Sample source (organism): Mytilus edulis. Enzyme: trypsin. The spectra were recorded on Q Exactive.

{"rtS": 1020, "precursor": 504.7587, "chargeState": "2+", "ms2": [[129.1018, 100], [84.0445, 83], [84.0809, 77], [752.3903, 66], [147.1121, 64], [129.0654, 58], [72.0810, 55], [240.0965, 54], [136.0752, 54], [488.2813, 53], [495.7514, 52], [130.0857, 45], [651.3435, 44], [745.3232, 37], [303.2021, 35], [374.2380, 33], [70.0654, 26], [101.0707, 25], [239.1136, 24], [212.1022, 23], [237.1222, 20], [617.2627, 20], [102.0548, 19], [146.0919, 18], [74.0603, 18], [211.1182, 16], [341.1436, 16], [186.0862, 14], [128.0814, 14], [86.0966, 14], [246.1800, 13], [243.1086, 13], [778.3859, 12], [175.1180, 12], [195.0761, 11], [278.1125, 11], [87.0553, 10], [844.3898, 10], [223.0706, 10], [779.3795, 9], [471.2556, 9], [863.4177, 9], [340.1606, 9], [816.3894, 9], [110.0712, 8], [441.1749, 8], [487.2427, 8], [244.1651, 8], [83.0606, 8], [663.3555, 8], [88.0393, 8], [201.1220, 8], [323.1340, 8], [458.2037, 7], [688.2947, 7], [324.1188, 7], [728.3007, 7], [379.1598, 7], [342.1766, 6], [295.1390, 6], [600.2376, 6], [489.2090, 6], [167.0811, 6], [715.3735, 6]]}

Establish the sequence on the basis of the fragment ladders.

The precursor sits at m/z 504.7587 with charge 2+, so the neutral mass is 1007.503 Da.

y-ion ladder, read starting at the C-terminus, from H2O plus a proton (19.018):
y1 147.1121: +128.0943 = K
y2 246.1800: +99.0679 = V
y3 303.2021: +57.0221 = G
y4 374.2380: +71.0359 = A
y5 488.2813: +114.0433 = N
y6 651.3435: +163.0622 = Y
y7 752.3903: +101.0468 = T
Step from the last y ion to MH+: 256.12 = maybe Q + Q

These steps get as far as <gap 256.12>TYNAGVK, leaving the gaps open.

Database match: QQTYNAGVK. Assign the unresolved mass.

QQ weighs 256.117, for the gap of 256.12.
Calculated mass 1007.504 Da; observed 1007.503 Da.

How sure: 99%
What each peak is:
- immonium V, 72.0810
- immonium T, 74.0603
- immonium Q-NH3, 84.0445
- immonium K-NH3, 84.0809
- immonium N, 87.0553
- a1, 101.0707
- internal AG, 129.0654
- y1-H2O, 129.1018
- y1-NH3, 130.0857
- immonium Y, 136.0752
- y1, 147.1121
- internal NA, 186.0862
- b2-H2O, 239.1136
- b2-NH3, 240.0965
- internal NAG, 243.1086
- y2, 246.1800
- internal YN, 278.1125
- y3, 303.2021
- b3-H2O, 340.1606
- b3-NH3, 341.1436
- internal NAGV, 342.1766
- y4, 374.2380
- internal TYN, 379.1598
- y5-NH3, 471.2556
- y5, 488.2813
- p-H2O++, 495.7514
- b5-H2O, 617.2627
- y6, 651.3435
- b7-H2O, 745.3232
- y7, 752.3903
- b8-H2O, 844.3898
- y8-NH3, 863.4177